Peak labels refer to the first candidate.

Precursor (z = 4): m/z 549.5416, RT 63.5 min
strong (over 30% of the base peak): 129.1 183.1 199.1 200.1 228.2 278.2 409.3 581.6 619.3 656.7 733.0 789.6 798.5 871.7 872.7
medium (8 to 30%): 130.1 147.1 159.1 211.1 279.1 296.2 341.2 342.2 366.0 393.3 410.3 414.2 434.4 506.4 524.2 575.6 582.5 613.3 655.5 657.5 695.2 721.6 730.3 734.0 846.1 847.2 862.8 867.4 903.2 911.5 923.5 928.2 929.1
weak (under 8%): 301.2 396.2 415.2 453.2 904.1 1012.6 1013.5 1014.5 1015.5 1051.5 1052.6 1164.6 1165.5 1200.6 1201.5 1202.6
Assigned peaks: 129.1 y(1)-H2O, 147.1 y(1), 159.1 imm W, 200.1 a(2), 211.1 b(2)-NH3, 228.2 b(2), 278.2 y(2), 341.2 b(3), 393.3 y(3), 434.4 b(8)++ or y(7)++, 506.4 y(4), 524.2 y(12)+++, 581.6 y(14)+++, 619.3 y(15)+++, 656.7 y(16)+++, 721.6 y(11)++, 730.3 y(6), 867.4 y(7), 871.7 y(14)++, 928.2 y(15)++, 1014.5 y(8), 1015.5 y(8) M+1, 1164.6 b(10)-NH3, 1165.5 b(10)-NH3 M+1, 1200.6 y(9)
Possible sequences:
  LNLIGDKLQWFHSHLDMK (confident)
Modifications: none | Elemental formula: C101H155N27O26S | Error: +0.7 ppm | Matched intensity: 55% | Protein match: Translation machinery-associated protein 16 (Tma16, Q9CR02) | Residues: 48-65 | Order not shown by the fragments: L1-N2, G5-D6, L8-Q9, S13-H14

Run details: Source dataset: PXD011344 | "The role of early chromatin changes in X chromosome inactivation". Material from Mus musculus was analysed. The sample: strain: TX1072 female embryonic stem cell line or derived clone; material: embryonic stem cell nuclear extract; extract: anti-FLAG immunoprecipitation, on-bead digest. The digestion used trypsin. How were the spectra acquired? On Orbitrap Fusion, using HCD. MS2 resolution: low (0.5 m/z tolerance).